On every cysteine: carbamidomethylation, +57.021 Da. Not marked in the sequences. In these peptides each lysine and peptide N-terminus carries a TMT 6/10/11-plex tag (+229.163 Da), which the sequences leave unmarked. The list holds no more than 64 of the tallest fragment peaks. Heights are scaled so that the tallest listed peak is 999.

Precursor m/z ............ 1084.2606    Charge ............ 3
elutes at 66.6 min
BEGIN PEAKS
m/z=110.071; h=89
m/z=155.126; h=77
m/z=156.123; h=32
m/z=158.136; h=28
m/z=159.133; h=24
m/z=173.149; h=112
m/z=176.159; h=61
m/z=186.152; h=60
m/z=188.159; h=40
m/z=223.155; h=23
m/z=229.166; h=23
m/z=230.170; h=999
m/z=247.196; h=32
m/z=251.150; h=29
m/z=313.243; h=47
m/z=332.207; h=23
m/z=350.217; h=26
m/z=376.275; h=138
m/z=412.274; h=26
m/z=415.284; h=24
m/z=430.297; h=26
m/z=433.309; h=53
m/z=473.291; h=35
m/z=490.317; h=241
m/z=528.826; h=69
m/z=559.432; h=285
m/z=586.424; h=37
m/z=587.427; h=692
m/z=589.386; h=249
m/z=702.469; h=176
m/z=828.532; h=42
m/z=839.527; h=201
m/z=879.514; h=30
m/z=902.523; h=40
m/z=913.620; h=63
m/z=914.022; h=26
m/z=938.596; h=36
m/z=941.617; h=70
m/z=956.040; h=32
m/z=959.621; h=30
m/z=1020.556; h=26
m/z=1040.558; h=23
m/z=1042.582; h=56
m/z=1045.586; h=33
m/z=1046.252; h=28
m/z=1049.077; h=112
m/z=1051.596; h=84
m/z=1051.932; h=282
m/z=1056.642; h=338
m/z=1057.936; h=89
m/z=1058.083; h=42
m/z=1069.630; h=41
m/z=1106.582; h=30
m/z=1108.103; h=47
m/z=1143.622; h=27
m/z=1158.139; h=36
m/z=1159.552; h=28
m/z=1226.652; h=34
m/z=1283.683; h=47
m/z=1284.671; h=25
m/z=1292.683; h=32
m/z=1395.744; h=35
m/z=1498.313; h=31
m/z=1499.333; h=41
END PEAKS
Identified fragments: y1+ +K 376.275, y2+ +N 490.317, y3+ +V 589.386, y4+ +L 702.469, y5+ +H 839.527, y6+ +V 938.596, y7+ +M 1069.630, b1+ +K 587.427, b4+ +PSG 828.532, b5+ +L 941.617, b6+ +N(deam) 1056.642, b6++ 528.826, y2-NH3+ 473.291, y13-H3PO4++ 956.040, y15-H3PO4++ 1049.077, y16-H3PO4++ 1106.582, y20-H3PO4++ 1283.683, b12-H3PO4++ 914.022, b14-H3PO4++ 1042.582, b15-H3PO4++ 1108.103, a1+ 559.432, a5+ 913.620, precursor-H3PO4+++ 1051.596, internal HL-CO 223.155, internal HL 251.150, internal VHL 350.217, imm H 110.071, intact tag 230.170, precursor-H3PO4+++ M+1 1051.932
Possible identities:
1) KPSGLN(deam)GEAS(ph)KSQEMVHLVNK (strong, 90%)
Modified residues: deamidation on N6 and phosphorylation on S10
Chemical formula: C127[13C]16H241N32[15N]4O44PS
Error: -0.1 ppm
Protein match: CD44 antigen (CD44, P16070)
Protein's organism: Homo sapiens
Residues the ladder does not order: P2-G4, G7-E14

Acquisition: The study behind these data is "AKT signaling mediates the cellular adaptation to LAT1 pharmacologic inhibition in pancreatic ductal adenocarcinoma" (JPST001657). The sample was obtained from Homo sapiens. The peptides result from digestion with trypsin. Spectra from Q Exactive.